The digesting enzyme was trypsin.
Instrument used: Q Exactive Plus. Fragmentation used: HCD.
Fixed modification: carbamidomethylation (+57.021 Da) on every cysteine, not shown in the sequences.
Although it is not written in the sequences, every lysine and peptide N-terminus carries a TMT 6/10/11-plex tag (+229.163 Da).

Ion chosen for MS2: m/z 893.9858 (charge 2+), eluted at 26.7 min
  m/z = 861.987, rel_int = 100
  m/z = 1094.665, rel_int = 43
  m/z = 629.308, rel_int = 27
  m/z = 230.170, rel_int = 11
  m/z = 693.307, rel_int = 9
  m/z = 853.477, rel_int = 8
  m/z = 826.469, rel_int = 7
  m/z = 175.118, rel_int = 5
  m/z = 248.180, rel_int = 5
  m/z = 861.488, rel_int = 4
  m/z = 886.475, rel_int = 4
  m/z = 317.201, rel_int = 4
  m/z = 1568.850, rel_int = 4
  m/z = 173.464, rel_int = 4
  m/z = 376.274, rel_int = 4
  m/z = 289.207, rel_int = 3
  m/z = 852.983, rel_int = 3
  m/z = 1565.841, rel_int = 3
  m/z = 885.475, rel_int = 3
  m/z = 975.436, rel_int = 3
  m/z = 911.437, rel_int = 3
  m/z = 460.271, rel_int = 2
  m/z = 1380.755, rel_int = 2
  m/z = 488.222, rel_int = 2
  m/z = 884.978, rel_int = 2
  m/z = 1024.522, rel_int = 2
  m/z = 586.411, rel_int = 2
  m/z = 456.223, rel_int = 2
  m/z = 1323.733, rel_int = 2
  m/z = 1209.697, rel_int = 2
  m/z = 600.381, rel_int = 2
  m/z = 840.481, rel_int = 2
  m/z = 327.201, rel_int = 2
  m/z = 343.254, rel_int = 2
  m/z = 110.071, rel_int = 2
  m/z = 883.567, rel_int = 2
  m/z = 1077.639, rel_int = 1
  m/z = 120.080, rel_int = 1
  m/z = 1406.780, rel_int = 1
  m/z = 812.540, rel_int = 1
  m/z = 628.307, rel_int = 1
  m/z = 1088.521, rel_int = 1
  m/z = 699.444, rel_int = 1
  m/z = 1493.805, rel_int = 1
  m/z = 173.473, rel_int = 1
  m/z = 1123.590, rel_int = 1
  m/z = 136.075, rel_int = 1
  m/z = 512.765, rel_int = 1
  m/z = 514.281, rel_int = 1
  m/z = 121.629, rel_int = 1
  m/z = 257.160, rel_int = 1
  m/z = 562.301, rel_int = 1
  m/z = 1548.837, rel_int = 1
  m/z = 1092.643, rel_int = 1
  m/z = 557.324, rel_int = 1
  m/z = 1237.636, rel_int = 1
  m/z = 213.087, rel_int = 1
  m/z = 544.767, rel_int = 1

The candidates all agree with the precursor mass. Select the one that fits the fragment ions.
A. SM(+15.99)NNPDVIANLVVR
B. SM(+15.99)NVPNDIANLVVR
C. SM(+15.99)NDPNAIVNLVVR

The peptide is SM(+15.99)NDPNAIVNLVVR (C). Matches among the b and y ions: 6 for A, 5 for B and 12 for C.

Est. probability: 99%
Fragment ions: {"y1": 175.118, "y5": 600.381, "y6": 699.444, "y7": 812.540, "y8": 883.567, "y10": 1094.665, "y11": 1209.697, "y12": 1323.733, "b1": 317.201, "b4": 693.307, "b7": 975.436, "b8": 1088.521, "y2-NH3": 257.160, "y10-NH3": 1077.639, "b3-CH4SO": 514.281, "b4-CH4SO": 629.308, "b7-CH4SO": 911.437, "b8-CH4SO": 1024.522, "b9-CH4SO": 1123.590, "b10-CH4SO": 1237.636, "a1": 289.207, "parent-CH4SO 2+": 861.987, "parent-H2O 2+": 884.978, "parent-NH3 2+": 885.475, "IVN internal": 327.201, "whole tag": 230.170}